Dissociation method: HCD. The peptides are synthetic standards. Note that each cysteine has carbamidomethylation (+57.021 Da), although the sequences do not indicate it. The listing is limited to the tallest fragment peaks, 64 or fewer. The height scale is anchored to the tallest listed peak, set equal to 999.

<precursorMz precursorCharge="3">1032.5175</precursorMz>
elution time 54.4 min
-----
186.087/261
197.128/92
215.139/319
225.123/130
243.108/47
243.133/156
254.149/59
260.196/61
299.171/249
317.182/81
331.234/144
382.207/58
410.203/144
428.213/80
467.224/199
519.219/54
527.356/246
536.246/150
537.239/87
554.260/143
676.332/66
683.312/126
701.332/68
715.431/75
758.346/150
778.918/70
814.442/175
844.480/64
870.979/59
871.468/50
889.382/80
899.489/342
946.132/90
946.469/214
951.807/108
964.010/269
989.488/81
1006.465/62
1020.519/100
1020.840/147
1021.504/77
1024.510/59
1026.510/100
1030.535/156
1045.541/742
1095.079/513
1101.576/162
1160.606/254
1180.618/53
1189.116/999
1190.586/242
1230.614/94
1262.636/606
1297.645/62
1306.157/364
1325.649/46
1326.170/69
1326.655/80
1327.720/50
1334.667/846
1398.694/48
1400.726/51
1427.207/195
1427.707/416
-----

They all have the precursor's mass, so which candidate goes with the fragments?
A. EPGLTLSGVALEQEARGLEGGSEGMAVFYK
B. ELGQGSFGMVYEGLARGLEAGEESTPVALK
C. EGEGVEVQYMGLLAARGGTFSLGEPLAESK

Candidate B, ELGQGSFGMVYEGLARGLEAGEESTPVALK. Matched b and y ions stand at 0 for A, 26 for B and 1 for C.

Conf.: 99%
Interpreted peaks: 186.087 is internal-GQ | 197.128 is internal-PV | 215.139 is a2 | 225.123 is b2-H2O | 243.108 is internal-GQG | 243.133 is b2 | 260.196 is y2 | 299.171 is internal-LGQ | 331.234 is y3 | 410.203 is b4-H2O | 428.213 is b4 | 467.224 is b5-H2O | 527.356 is y5 | 554.260 is b6-H2O | 701.332 is b7-H2O | 715.431 is y7 | 758.346 is b8-H2O | 778.918 is y15²⁺ | 814.442 is y16²⁺ | 844.480 is y8 | 870.979 is y17²⁺ | 889.382 is b9-H2O | 899.489 is y18²⁺ | 951.807 is y28³⁺ | 964.010 is y19²⁺ | 1006.465 is b10 | 1024.510 is b20-H2O²⁺ | 1026.510 is prec-H2O³⁺ | 1030.535 is y10 | 1045.541 is y20²⁺ | 1095.079 is y21²⁺ | 1101.576 is y11 | 1160.606 is y22²⁺ | 1189.116 is y23²⁺ | 1230.614 is y12 | 1262.636 is y24²⁺ | 1297.645 is y25-NH3²⁺ | 1306.157 is y25²⁺ | 1325.649 is y26-H2O²⁺ | 1326.170 is y26-NH3²⁺ | 1334.667 is y26²⁺ | 1398.694 is y27²⁺ | 1400.726 is y14 | 1427.207 is y28²⁺ | 1427.707 is y28²⁺ M+1